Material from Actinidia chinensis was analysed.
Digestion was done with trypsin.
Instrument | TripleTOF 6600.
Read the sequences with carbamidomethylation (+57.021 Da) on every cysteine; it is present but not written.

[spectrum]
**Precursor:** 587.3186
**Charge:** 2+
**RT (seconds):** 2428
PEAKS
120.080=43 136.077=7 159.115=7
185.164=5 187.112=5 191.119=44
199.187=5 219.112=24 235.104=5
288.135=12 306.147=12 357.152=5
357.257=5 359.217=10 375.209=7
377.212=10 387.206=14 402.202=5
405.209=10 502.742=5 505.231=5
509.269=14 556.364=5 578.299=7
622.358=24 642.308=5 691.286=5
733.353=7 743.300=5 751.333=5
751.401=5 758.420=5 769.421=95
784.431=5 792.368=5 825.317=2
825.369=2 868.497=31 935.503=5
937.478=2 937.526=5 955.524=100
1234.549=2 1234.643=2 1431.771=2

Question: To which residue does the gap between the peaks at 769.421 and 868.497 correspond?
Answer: The match is valine (V): gap 99.076, residue mass 99.068.

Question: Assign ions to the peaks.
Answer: 509.269 -> y4, 622.358 -> y5, 769.421 -> y6, 868.497 -> y7, 955.524 -> y8, 219.112 -> b2, 306.147 -> b3, 405.209 -> b4, 751.401 -> y6-H2O, 937.526 -> y8-H2O, 288.135 -> b3-H2O, 387.206 -> b4-H2O, 191.119 -> a2, 120.080 -> F immonium

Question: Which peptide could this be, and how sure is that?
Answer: AFSVFLFNTK
P(correct): 0.99